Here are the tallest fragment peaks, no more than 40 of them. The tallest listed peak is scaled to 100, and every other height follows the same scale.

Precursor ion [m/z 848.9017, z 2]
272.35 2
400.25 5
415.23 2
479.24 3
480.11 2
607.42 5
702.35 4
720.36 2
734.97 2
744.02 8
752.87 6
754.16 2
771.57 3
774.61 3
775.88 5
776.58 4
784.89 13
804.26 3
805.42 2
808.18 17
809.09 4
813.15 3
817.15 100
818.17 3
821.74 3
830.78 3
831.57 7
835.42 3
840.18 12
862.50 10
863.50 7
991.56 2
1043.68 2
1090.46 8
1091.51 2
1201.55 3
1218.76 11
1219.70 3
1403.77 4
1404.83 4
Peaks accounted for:
y4 479.24
y5 +K 607.42
y7 +EV 835.42
b3 +REE 415.23
b7 862.50
b8 +E 991.56
b9 +V 1090.46
b10 +K 1218.76
b12 +GQ 1403.77
b10-NH3 1201.55
precursor-H2O²⁺ 840.18
b7 13C 863.50
b9 13C 1091.51
b10 13C 1219.70
b12 13C 1404.83
Best hit: REENFADEVKGQM[+15.9949]K - 0.99
Monoisotopic mass: 1695.7886 Da
Cleavages seen: 6 of 13
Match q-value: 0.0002
From protein: Elongation factor Ts (tsf, A6QGF7)
Precursor neutral mass: 1695.789 Da
Stretches of unproven order: R1-E3, N4-D7, G11-Q12, M13-K14

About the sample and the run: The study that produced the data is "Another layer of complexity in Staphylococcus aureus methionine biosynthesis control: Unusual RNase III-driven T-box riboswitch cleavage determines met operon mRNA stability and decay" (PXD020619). The sample originates from Staphylococcus aureus subsp. aureus str. Newman. Conditions of this sample: strain: Newman; material: cells; medium: chemically defined medium without methionine; treatment: methionine addition after methionine deprivation; dose: 10 mM methionine; time: 60 min after methionine addition; method: Orbitrap Elite, label-free. Cleaved with trypsin. Dissociation method: CID. Fragments were measured at unit resolution, so match them within 0.5 m/z.